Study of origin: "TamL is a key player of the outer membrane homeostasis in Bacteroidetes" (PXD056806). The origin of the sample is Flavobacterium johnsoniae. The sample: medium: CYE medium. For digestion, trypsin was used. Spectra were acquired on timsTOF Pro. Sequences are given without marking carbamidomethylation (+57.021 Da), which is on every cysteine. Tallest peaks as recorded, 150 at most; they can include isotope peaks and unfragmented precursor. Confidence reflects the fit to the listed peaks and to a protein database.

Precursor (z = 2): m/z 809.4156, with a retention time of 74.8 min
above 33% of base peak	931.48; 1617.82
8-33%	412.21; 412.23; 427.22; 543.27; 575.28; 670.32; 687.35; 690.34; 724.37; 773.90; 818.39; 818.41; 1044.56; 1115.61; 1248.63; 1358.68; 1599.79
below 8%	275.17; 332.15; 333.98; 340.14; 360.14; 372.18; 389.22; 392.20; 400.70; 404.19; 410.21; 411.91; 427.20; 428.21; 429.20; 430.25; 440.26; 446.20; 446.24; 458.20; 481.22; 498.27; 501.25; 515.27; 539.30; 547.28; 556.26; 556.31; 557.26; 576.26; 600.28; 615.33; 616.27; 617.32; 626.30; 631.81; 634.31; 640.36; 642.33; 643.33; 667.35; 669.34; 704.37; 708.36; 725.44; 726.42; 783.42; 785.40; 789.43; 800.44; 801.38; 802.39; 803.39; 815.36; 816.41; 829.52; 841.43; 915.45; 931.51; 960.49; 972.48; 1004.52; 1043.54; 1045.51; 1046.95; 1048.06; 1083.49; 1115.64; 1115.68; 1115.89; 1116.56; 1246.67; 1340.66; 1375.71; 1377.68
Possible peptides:
* ATAQMALLQFMHAGK, 99%
Molecular formula: C71H116N20O19S2 | Mass error: -0.0 ppm | Bonds covered: 10 of 14 | Neutral mass: 1616.817 Da | Peptide ends: one end was not made by the enzyme
Explained peaks: y(3) (275.17); y(4) (412.23); y(5) (543.27); y(6) (690.34); y(7) (818.39); y(8) (931.48); y(9) (1044.56); y(10) (1115.61); y(11) (1246.67); y(14)^2+ (773.90); b(4) (372.18); b(7) (687.35); b(8) (800.44); y(7)-17 (801.38); b(6)-18 (556.26); b(7)-18 (669.34); b(7)-17 (670.32); b(8)-17 (783.42); prec (1617.82); internal-MHA (340.14)